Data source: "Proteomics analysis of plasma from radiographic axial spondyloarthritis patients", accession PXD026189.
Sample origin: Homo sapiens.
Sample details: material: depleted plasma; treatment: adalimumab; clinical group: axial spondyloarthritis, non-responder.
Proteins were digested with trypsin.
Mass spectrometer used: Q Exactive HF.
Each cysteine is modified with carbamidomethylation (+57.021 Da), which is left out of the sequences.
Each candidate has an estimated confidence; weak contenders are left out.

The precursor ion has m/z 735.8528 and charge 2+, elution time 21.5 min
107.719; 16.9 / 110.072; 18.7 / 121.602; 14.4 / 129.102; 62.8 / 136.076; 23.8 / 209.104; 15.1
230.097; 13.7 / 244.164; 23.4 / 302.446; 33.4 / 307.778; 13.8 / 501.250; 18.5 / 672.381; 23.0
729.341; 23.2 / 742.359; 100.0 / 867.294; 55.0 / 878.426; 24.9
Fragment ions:
immonium H: 110.072
y1-H2O: 129.102
immonium Y: 136.076
y2: 244.164
y4: 501.250
y6: 729.341
b6: 742.359
Proposed peptide: LRYHGDPMPCPK
Match confidence: probable, 90%
Lower-ranked matches: none
Molecular formula: C64H99N19O17S2; Theoretical neutral mass: 1469.6908 Da; Intensity explained: 56%; Backbone bonds with an ion: 3 of 11; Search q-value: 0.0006; From protein: Complement C1s subcomponent (C1S, P09871); Organism: Homo sapiens; Precursor neutral mass: 1469.691 Da